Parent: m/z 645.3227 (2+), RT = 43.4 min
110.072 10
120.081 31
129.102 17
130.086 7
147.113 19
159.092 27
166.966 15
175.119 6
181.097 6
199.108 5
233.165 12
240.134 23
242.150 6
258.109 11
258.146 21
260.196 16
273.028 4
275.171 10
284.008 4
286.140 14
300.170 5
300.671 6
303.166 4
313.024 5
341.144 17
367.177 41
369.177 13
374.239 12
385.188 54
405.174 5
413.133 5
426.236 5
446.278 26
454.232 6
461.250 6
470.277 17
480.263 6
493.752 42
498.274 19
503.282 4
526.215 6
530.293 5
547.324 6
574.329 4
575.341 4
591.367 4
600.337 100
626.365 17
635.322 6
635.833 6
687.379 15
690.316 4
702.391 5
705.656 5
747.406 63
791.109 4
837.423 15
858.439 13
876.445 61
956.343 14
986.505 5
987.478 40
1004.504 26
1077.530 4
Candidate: N[Deamidated]GIQEFPENIK, 0.99
Theoretical neutral mass: 1288.6299 Da
Matched intensity: 55%
Bonds covered: 8 of 10
Protein: Erbin (ERBIN, Q96RT1)
Residues: 102-112
Precursor neutral mass: 1288.631 Da
Peak annotations:
110.072 10 ?
120.081 31 imm(F)
129.102 17 y1-H2O
130.086 7 y1-NH3
147.113 19 y1
159.092 27 ?
166.966 15 ?
175.119 6 ?
181.097 6 ?
199.108 5 ?
233.165 12 ?
240.134 23 ?
242.150 6 internal-IQ
258.109 11 internal-QE
258.146 21 a3
260.196 16 y2
273.028 4 ?
275.171 10 ?
284.008 4 ?
286.140 14 b3
300.170 5 ?
300.671 6 y5++
303.166 4 ?
313.024 5 ?
341.144 17 internal-PEN
367.177 41 ?
369.177 13 ?
374.239 12 y3
385.188 54 ?
405.174 5 internal-QEF
413.133 5 ?
426.236 5 ?
446.278 26 ?
454.232 6 internal-PENI
461.250 6 ?
470.277 17 ?
480.263 6 ?
493.752 42 y8-H2O++
498.274 19 ?
503.282 4 y4
526.215 6 b5-NH3
530.293 5 ?
547.324 6 ?
574.329 4 ?
575.341 4 ?
591.367 4 ?
600.337 100 y5
626.365 17 ?
635.322 6 ?
635.833 6 ?
687.379 15 ?
690.316 4 b6
702.391 5 ?
705.656 5 ?
747.406 63 y6
791.109 4 ?
837.423 15 ?
858.439 13 y7-H2O
876.445 61 y7
956.343 14 ?
986.505 5 ?
987.478 40 y8-NH3
1004.504 26 y8
1077.530 4 ?

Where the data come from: Origin (species): Homo sapiens. The digestion used trypsin. For these spectra the fragmentation method was HCD.